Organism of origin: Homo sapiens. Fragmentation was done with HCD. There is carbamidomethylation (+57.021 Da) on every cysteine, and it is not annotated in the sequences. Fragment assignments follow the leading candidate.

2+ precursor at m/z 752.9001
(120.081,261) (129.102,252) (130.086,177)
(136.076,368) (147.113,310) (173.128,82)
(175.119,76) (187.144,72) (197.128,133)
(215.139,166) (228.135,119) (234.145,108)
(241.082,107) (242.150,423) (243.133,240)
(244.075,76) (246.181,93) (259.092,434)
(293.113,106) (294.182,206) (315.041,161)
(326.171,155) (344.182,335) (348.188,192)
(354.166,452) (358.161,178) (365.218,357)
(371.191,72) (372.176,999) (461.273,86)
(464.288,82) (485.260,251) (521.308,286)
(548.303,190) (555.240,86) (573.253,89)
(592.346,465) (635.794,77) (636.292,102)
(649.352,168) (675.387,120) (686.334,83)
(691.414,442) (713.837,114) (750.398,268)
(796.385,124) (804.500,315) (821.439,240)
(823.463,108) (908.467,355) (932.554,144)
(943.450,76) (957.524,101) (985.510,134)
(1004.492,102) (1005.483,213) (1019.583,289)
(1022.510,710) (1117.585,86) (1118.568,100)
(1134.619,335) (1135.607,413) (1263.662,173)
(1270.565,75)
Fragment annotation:
mz,ion
147.113,y1 +K
294.182,y2 +F
365.218,y3 +A
464.288,y4 +V
521.308,y5 +G
592.346,y6 +A
691.414,y7 +V
804.500,y8 +L
932.554,y9 +Q
1019.583,y10 +S
1134.619,y11 +D
1263.662,y12 +E
242.150,b3 +GAL
371.191,b4 +E
573.253,b6 +DS
129.102,y1-H2O
130.086,y1-NH3
348.188,y3-NH3
1117.585,y11-NH3
555.240,b6-H2O
796.385,b8-H2O
228.135,internal VAG
358.161,internal LED
120.081,F immonium
Suggested sequence: GALEDSQLVAGVAFK
Match confidence: 99%
Mods: none
Elemental formula: C67H109N17O22
Calculated monoisotopic mass: 1503.7933 Da
Error: -5.1 ppm
Explained intensity: 40%
Bonds covered: 12 of 14
Order taken from the database: G1-L3